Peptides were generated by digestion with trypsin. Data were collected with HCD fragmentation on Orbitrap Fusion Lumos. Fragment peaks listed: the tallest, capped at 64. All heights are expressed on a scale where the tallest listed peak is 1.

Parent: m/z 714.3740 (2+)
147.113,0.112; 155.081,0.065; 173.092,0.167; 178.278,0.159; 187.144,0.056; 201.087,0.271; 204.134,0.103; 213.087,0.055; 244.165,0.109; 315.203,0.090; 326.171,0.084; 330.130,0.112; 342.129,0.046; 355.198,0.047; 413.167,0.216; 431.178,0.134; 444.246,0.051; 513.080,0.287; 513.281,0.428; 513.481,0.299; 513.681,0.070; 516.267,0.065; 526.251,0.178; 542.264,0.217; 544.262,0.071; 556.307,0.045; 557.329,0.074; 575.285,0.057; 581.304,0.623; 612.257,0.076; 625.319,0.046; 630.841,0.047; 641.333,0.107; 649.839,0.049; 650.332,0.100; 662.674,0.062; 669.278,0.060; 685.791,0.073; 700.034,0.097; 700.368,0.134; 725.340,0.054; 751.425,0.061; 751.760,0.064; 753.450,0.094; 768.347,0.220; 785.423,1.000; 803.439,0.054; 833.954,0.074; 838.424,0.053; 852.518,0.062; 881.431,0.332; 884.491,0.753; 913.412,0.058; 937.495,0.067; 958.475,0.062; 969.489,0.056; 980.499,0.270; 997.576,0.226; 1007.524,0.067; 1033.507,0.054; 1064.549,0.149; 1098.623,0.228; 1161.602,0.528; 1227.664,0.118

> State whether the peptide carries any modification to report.
The answer is no.

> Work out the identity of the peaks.
147.11 (y1 +K), 244.17 (y2 +P), 444.25 (y4 +AE), 575.29 (y5 +M), 785.42 (y7 +PL), 884.49 (y8 +V), 997.58 (y9 +I), 1098.62 (y10 +T), 1227.66 (y11 +E), 201.09 (b2 +AE), 330.13 (b3 +E), 431.18 (b4 +T), 544.26 (b5 +I), 355.20 (y3-H2O), 413.17 (b4-H2O), 526.25 (b5-H2O), 625.32 (b6-H2O), 173.09 (a2), 516.27 (a5), 542.26 (int(PLMAE))

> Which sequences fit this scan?
1. AEETIVPLMAEPK 99%